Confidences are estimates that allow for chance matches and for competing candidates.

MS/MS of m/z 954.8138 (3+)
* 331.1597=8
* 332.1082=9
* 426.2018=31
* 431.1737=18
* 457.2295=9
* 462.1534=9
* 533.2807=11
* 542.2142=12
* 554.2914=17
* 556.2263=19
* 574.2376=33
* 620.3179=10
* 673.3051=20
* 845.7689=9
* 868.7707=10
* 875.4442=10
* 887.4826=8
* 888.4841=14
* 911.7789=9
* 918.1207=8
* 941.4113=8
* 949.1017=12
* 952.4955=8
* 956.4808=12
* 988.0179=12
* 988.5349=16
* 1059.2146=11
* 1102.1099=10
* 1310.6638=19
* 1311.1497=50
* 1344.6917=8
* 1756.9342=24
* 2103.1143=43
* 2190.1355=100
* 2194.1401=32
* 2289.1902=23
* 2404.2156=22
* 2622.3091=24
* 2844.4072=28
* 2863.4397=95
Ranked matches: {"LESEDVSQAFLEAVAEEKPHVKPYF": "99%"}
PTMs: none; Matched intensity: 49%; Bonds covered: 12 of 24; Protein match: Isoform Del-1790 of Myosin light chain kinase, smooth muscle (MYLK, Q15746-6); Taxon: Homo sapiens; Termini: one end was not made by the enzyme; Residues the ladder does not order: L1-E2, S3-E4, L11-V14, A15-K18, P19-V21, P23-F25
What each peak is:
426.20,y3
554.29,y4
887.48,y7
1344.69,y11
1756.93,y15
952.50,y16(2+)
988.02,y17(2+)
2103.11,y18
2190.14,y19
2289.19,y20
2404.22,y21
1310.66,y23(2+)
574.24,b5
673.31,b6
556.23,b5-18
941.41,b9-18
332.11,int(SED)

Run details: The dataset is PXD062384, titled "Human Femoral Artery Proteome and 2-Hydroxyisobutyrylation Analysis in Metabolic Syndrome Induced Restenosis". Material from Homo sapiens was analysed. The proteins had been digested by trypsin. Source instrument: timsTOF Pro. These are deconvoluted peaks, so an ion of higher charge, the precursor included, can appear at its 1+ m/z.